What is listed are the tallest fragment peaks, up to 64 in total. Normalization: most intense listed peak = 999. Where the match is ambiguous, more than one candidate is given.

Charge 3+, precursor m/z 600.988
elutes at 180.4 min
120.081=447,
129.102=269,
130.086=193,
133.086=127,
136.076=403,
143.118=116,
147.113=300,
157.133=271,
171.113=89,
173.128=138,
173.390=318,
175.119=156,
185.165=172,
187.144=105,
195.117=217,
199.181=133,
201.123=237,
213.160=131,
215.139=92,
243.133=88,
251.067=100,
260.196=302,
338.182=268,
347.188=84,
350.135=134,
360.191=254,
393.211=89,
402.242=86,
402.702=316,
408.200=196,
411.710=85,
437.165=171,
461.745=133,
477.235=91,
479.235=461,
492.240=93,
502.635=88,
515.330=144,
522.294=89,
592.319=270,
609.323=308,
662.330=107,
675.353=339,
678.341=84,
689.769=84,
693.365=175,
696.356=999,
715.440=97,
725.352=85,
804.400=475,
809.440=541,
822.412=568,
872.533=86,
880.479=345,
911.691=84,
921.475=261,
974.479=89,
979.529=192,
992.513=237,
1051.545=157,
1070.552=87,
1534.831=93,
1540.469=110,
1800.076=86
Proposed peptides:
- (carb)-VHQALTEVAISSFDIK - strong
Formula: C80H129N21O26
Theoretical neutral mass: 1799.9418 Da
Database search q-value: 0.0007
Measured neutral mass: 1799.942 Da
Residues the ladder does not order: V1-Q3, F13-D14
Peak identities: 120.081 (Imm-F), 129.102 (y1-H2O), 130.086 (y1-NH3), 143.118 (int(VA-CO)), 147.113 (y1), 171.113 (int(VA)), 173.128 (int(IS-CO)), 187.144 (int(LT-CO)), 201.123 (int(IS)), 215.139 (int(LT)), 260.196 (y2), 338.182 (b6-H2O++), 347.188 (b6++), 350.135 (int(SFD)), 402.702 (b7-H2O++), 408.200 (b3), 411.710 (b7++), 437.165 (int(SSFD)), 479.235 (b4), 522.294 (y4), 592.319 (b5), 609.323 (y5), 675.353 (b6-H2O), 678.341 (y6-H2O), 693.365 (b6), 696.356 (y6), 804.400 (b7-H2O), 809.440 (y7), 822.412 (b7), 880.479 (y8), 921.475 (b8), 992.513 (b9)

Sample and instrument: Sample conditions: organism: human gut microbiota; material: fecal microbes (stool). Digestion: trypsin. The instrument in this experiment was Orbitrap Fusion; ions were fragmented by HCD.